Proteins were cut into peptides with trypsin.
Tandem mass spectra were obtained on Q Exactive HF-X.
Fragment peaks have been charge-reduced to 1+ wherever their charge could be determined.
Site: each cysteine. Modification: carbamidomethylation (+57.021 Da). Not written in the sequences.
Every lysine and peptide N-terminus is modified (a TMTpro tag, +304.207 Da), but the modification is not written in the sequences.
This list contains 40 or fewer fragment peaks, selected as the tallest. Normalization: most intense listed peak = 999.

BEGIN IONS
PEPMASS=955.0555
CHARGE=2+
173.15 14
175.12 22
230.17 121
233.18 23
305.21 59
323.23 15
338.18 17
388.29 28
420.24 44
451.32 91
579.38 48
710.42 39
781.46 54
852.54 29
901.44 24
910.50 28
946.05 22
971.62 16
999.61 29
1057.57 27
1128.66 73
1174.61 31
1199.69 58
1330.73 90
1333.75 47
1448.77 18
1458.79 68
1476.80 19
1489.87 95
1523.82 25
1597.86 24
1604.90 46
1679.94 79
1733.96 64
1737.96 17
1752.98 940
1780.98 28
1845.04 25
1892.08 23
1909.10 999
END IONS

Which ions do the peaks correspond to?
prec = 1909.10 | y7 = 1489.87 | y1 = 451.32 | b6 = 1330.73 | b4 = 1128.66 | b7 = 1458.79 | intact tag = 305.21 | b5 = 1199.69 | y4 = 781.46 | y2 = 579.38 | b1 = 420.24 | y3 = 710.42 | b3 = 999.61 | b2 = 852.54 | y5 = 910.50 | y6 = 1057.57 | prec-H2O 2+ = 946.05 | a3 = 971.62

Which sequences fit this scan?
- DKFEAMQK	almost certain, 99%

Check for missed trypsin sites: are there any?
Total missed: 1 (after K2).

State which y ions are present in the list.
y1, y2, y3, y4, y5, y6 and y7.